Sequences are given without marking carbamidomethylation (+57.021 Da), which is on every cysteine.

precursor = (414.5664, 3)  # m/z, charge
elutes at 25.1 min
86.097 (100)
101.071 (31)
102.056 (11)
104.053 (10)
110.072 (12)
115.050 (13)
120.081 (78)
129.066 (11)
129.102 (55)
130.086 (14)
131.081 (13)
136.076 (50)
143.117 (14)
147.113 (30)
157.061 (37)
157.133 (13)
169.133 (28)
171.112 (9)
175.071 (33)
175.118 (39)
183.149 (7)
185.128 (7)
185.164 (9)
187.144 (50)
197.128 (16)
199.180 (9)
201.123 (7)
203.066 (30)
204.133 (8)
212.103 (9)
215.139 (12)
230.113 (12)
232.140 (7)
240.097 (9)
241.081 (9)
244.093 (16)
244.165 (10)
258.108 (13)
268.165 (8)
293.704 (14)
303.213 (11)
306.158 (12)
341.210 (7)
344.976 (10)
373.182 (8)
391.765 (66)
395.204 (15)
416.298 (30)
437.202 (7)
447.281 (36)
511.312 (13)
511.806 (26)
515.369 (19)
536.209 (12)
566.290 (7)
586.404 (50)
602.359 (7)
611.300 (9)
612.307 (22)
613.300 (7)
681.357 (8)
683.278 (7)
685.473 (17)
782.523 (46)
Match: SDQEPVAVLKR (confidence 0.99)
Molecular formula: C53H92N16O18; Monoisotopic mass: 1240.6776 Da; Observed mass: 1240.677 Da; Residues whose order the peaks leave open: S1-D2, Q3-E4
Peak assignments: y1 at 175.118; y2 at 303.213; y3 at 416.298; y4 at 515.369; y5 at 586.404; y5(2+) at 293.704; y6 at 685.473; y7 at 782.523; y7(2+) at 391.765; b2 at 203.066; y8-H2O(2+) at 447.281; y9-H2O(2+) at 511.312; y9-NH3(2+) at 511.806; a2 at 175.071; int(VA-CO) at 143.117; int(PV-CO) at 169.133; int(VA) at 171.112; int(PV) at 197.128; int(QE-CO) at 230.113; int(QE-H2O) at 240.097; int(DQ) at 244.093; int(QE) at 258.108; int(PVA) at 268.165; Imm-L/I at 86.097; Imm-Q at 101.071; Imm-E at 102.056

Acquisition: Protein cleavage by trypsin.